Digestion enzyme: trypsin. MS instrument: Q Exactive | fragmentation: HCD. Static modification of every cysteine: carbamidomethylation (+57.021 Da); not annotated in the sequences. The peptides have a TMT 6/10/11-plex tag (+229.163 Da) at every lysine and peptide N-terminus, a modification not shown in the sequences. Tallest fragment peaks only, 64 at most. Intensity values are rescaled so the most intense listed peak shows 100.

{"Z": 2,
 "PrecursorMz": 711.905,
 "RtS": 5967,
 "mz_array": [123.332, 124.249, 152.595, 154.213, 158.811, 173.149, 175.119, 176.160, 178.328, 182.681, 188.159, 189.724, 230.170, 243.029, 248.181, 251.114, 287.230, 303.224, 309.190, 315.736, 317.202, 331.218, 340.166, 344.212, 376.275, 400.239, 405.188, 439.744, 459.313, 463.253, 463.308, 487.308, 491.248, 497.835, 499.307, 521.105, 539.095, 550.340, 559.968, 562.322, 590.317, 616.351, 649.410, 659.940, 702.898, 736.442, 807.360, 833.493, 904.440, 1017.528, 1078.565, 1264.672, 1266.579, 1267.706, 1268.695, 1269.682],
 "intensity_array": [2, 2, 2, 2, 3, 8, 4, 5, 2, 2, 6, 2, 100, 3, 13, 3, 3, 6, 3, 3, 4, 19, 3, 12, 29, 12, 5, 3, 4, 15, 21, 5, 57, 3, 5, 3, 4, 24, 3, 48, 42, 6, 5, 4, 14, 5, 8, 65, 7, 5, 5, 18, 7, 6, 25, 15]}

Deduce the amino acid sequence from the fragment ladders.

With a charge of 2+, the precursor at m/z 711.905 amounts to 1421.795 Da as a neutral molecule.

Reading from the C-terminal end, the y series starts at water plus a proton (19.018):
y1 376.275: +357.257 = K(+229.16)
y2 463.308: +87.033 = S
y3 550.340: +87.032 = S
y4 649.410: +99.070 = V
y5 736.442: +87.032 = S
y6 833.493: +97.051 = P
Gap between the last y ion and the whole peptide (MH+): 589.31 = an unassigned stretch

Here is the b series, read from the N-terminus and starting from a proton (1.007):
b1 331.218: +330.211 = T with the terminal +229.16
b2 491.248: +160.030 = C(+57.02)
b3 590.317: +99.069 = V

Peptide match TCVPSVSSK; calc. mass 1421.795 Da.

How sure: confident
Assigned peaks:
* 230.170 = tag ion
* 303.224 = a1
* 331.218 = b1
* 376.275 = y1
* 463.253 = a2
* 463.308 = y2
* 491.248 = b2
* 550.340 = y3
* 562.322 = a3
* 590.317 = b3
* 649.410 = y4
* 702.898 = p-H2O++
* 736.442 = y5
* 833.493 = y6